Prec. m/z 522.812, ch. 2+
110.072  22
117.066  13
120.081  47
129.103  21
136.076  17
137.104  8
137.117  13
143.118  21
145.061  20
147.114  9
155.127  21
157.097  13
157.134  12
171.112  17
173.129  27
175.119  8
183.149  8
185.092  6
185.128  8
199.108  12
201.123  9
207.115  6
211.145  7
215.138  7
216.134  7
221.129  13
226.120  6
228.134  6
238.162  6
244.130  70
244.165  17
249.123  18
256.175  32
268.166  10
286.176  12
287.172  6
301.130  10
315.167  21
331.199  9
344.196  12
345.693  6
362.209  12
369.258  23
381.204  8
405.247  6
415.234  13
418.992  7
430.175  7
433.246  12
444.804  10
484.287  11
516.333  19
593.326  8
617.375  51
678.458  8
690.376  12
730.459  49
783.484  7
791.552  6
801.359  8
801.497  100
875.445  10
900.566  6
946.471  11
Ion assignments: 801.50 y7, 244.13 b3, 617.38 y5, 730.46 y6, 120.08 imm F, 256.18 y2, 369.26 y3, 155.13 y1, 143.12 VA-28 internal, 315.17 b4, 129.10 GV-28 internal, 145.06 b2, 516.33 y4, 249.12 TF internal, 171.11 VA internal, 117.07 a2, 157.10 GV internal, 221.13 TF-28 internal, 137.12 y1-18, 433.25 AITF internal, 362.21 ITF internal, 344.20 ITF-18 internal, 286.18 AIT internal, 157.13 AI-28 internal, 268.17 AIT-18 internal, 185.13 AI internal, 215.14 IT internal, 216.13 a3, 783.48 y7-18, 226.12 b3-18, 287.17 a4, 228.13 GVA internal, 900.57 y8, 238.16 y2-18
Leading candidate: SGVAITFLTK(+8.01) (very strong, 99%)
Elemental formula: C42[13C]6H81N9[15N]2O14
Theoretical neutral mass: 1043.6106 Da
From protein: Probable ATP-dependent RNA helicase DDX23 (DDX23, Q9BUQ8)
Protein's organism: Homo sapiens
Neutral mass: 1043.609 Da

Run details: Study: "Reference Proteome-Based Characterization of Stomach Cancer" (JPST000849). The sample originates from Homo sapiens. Protein cleavage by trypsin. Instrument used: Q Exactive. Fragmentation used: HCD.